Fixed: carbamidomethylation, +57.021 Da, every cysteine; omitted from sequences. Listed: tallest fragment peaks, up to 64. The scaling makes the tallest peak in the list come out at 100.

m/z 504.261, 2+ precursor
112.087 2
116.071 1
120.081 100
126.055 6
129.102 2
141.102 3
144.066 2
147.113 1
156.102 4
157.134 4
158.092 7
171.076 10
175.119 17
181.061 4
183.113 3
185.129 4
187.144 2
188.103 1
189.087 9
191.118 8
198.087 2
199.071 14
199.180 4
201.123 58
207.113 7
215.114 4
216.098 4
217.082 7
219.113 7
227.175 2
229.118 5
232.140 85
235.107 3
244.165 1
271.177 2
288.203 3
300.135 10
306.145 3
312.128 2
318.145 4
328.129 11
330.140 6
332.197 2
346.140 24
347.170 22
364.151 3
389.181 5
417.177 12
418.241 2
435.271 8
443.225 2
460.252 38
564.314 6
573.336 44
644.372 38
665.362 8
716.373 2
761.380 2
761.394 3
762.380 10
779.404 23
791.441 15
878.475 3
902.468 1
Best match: ESFALIDGR
Estimated probability: 0.99
Competing matches: none
Molecular formula: C44H70N12O15 | Monoisotopic mass: 1006.5084 Da | Share of listed intensity explained: 79% | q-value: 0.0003 | Order not fixed by the main ion series: none
Peak annotations:
112.087,Imm-R-NH3
120.081,Imm-F
157.134,int(AL-CO)
158.092,y1-NH3
175.119,y1
185.129,int(AL)
189.087,a2
191.118,int(FA-CO)
199.071,b2-H2O
199.180,int(LI-CO)
201.123,int(ID-CO)
207.113,int(SF-CO)
215.114,y2-NH3
217.082,b2
219.113,int(FA)
227.175,int(LI)
229.118,int(ID)
232.140,y2
235.107,int(SF)
306.145,int(SFA)
330.140,y3-NH3
332.197,int(FAL)
346.140,b3-H2O
347.170,y3
364.151,b3
417.177,b4-H2O
443.225,y4-NH3
460.252,y4
573.336,y5
644.372,y6
791.441,y7
878.475,y8

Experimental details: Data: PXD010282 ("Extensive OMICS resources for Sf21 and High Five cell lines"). The study's record names Spodoptera frugiperda and Trichoplusia ni. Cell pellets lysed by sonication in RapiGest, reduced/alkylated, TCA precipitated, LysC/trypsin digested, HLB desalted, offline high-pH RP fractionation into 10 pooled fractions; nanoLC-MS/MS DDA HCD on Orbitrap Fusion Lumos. Enzyme used for proteolysis: trypsin. The software merged each recognised isotope cluster into one peak at charge 1.